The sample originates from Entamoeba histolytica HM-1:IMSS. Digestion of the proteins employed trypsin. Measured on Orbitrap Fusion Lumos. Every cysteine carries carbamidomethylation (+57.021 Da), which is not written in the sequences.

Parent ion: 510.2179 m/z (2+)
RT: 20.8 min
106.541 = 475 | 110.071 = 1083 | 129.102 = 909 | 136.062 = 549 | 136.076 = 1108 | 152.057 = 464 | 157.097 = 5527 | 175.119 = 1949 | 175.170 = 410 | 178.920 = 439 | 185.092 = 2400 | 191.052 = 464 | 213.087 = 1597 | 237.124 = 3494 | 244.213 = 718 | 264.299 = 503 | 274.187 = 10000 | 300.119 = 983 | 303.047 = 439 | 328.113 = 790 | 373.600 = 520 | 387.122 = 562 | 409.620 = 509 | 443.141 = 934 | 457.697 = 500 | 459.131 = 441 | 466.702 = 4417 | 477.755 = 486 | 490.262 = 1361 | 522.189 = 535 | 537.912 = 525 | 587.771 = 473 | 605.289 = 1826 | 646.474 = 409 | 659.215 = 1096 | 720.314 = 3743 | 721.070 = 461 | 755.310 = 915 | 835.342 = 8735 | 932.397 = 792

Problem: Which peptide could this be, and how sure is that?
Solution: SPDDDTDVR
Chance of being right: 99%

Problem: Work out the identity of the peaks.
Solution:
157.097: a2
175.119: y1
185.092: b2
213.087: PD internal
237.124: y4-NH3^2
274.187: y2
300.119: b3
328.113: PDD internal
443.141: PDDD internal
457.697: y8-H2O^2
466.702: y8^2
490.262: y4
605.289: y5
659.215: PDDDTD internal
720.314: y6
835.342: y7
932.397: y8

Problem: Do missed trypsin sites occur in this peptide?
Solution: No missed cleavages.